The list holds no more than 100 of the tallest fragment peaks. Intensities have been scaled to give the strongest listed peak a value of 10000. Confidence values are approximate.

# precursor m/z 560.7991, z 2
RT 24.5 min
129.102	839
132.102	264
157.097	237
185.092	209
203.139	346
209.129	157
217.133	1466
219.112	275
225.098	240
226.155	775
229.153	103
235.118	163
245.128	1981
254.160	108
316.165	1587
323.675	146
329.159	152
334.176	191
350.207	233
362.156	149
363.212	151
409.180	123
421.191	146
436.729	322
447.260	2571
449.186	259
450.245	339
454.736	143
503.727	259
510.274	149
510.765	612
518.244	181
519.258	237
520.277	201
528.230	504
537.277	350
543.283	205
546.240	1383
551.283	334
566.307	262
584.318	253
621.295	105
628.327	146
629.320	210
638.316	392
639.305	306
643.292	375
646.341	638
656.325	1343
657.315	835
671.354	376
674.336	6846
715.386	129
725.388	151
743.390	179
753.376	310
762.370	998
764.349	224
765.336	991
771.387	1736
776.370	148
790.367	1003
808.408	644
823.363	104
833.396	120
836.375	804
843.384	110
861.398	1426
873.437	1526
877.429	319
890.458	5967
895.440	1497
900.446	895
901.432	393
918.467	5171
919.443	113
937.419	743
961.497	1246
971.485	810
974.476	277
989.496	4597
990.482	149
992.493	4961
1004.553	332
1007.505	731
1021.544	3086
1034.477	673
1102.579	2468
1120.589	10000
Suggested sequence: KPSHSHPFAL (confidence 0.99)
Mods: none
Matched intensity: 61%
Bond coverage: 9 of 9
Protein: Uncharacterized protein ARRDC1-AS1 (ARRDC1-AS1, Q9H2J1)
Species: Homo sapiens
Precursor neutral mass: 1119.584 Da
Ions assigned:
132.102 → y1
157.097 → int. PS-CO
185.092 → int. PS
203.139 → y2
209.129 → b2-NH3
217.133 → int. PF-CO
219.112 → int. FA
225.098 → int. SH
226.155 → b2
235.118 → int. HP
245.128 → int. PF
316.165 → int. PFA
329.159 → b6-NH3 2+
350.207 → y3
362.156 → int. HSH
409.180 → int. PSHS
447.260 → y4
449.186 → int. SHSH
450.245 → b4
537.277 → b5
546.240 → int. PSHSH
584.318 → y5
643.292 → int. PSHSHP
646.341 → a6
656.325 → b6-H2O
657.315 → b6-NH3
671.354 → y6
674.336 → b6
743.390 → a7
753.376 → b7-H2O
771.387 → b7
808.408 → y7
877.429 → y8-H2O
895.440 → y8
900.446 → b8-H2O
901.432 → b8-NH3
961.497 → a9
971.485 → b9-H2O
974.476 → y9-H2O
989.496 → b9
992.493 → y9
1120.589 → precursor

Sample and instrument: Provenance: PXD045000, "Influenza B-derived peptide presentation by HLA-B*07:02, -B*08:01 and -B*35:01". Organism: Homo sapiens. Sample details: strain: C1R.B*07:02; material: B-lymphoblastoid cells; genotype: transfected with HLA-B*07:02; treatment: uninfected; extract: HLA class I peptides immunopurified with W6/32 antibody; fraction: pool 7. Which protease was used? None; the peptides were measured undigested. Data were collected on Q Exactive.